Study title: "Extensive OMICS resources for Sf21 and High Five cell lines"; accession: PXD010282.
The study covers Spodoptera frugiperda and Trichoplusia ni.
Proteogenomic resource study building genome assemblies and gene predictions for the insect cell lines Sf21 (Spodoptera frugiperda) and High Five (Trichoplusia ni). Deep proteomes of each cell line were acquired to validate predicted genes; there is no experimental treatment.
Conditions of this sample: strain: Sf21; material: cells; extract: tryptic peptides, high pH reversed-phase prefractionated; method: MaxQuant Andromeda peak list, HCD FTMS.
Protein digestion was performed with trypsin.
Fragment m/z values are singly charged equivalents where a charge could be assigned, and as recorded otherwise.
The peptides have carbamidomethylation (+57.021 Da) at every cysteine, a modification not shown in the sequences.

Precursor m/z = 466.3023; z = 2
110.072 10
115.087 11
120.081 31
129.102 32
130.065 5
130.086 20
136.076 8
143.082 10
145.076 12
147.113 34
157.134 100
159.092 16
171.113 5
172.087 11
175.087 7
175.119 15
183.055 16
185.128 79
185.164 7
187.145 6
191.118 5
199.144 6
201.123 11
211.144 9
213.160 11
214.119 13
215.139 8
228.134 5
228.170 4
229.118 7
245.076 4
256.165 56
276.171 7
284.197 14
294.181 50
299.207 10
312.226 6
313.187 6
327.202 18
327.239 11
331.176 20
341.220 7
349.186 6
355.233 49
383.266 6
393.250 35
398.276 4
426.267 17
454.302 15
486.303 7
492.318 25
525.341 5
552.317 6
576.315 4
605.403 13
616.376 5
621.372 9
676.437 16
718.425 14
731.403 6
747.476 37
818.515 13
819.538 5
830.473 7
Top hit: LAAAIVVFK, probability 0.99
Share of listed intensity explained: 70% | Bond coverage: 8 of 8 | Observed mass: 930.590 Da
Peak annotations:
| m/z | ion |
|---|---|
| 147.11 | y1 |
| 294.18 | y2 |
| 393.25 | y3 |
| 492.32 | y4 |
| 605.40 | y5 |
| 676.44 | y6 |
| 747.48 | y7 |
| 818.52 | y8 |
| 185.13 | b2 |
| 256.17 | b3 |
| 327.20 | b4 |
| 129.10 | y1-H2O |
| 130.09 | y1-NH3 |
| 276.17 | y2-H2O |
| 157.13 | a2 |
| 228.17 | a3 |
| 299.21 | a4 |
| 115.09 | internal AA-CO |
| 143.08 | internal AA |
| 185.16 | internal IV-CO |
| 199.14 | internal VV |
| 213.16 | internal IV |
| 214.12 | internal AAA |
| 284.20 | internal AIV |
| 312.23 | internal IVV |
| 355.23 | internal AAIV |
| 383.27 | internal AIVV |
| 120.08 | imm F |